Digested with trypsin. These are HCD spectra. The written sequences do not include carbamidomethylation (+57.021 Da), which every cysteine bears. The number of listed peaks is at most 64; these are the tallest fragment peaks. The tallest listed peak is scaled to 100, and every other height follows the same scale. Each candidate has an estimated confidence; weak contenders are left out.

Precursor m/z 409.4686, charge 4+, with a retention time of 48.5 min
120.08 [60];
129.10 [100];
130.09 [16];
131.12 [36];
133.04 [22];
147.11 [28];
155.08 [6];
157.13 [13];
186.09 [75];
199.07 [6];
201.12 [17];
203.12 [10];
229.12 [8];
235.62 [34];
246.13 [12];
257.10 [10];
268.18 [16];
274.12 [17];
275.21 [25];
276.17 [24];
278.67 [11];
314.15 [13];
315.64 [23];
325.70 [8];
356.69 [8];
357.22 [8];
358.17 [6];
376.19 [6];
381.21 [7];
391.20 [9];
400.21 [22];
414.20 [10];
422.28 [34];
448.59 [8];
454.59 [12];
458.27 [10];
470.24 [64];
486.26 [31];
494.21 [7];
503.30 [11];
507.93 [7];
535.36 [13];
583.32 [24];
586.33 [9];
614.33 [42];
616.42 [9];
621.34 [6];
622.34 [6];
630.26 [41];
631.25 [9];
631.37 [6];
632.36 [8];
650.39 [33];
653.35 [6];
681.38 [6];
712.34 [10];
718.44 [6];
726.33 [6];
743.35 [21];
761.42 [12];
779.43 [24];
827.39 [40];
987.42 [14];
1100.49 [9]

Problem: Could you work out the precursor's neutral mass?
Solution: The neutral mass is 1633.845 Da, from (m/z − 1.00728) × 4.

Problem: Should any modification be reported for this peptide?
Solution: No, there is none to report.

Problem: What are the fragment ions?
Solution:
129.10	y(1)-18
470.24	int(PRTD)
120.08	imm(F)
422.28	y(3)
650.39	y(5)
486.26	int(RTDI)
147.11	y(1)
275.21	y(2)
583.32	int(PRTDI)
779.43	y(6)
133.04	imm(C(cam))
743.35	b(6)
274.12	b(2)
268.18	y(4)^2
130.09	y(1)-17
535.36	y(4)
454.59	y(11)^3
761.42	y(6)-18
246.13	a(2)
325.70	y(5)^2
507.93	y(12)^3
381.21	y(6)-18^2
681.38	y(11)^2
376.19	int(DLF)

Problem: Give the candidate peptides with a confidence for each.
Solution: ICPRTDIEDLFKK
Confidence: 99%

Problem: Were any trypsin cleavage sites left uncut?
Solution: Missed cleavage count: 2; located after R4 and K12.

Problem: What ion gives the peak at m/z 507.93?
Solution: That peak, m/z 507.93, is y(12)^3: the last 12 residues (CPRTDIEDLFKK), charge 3+.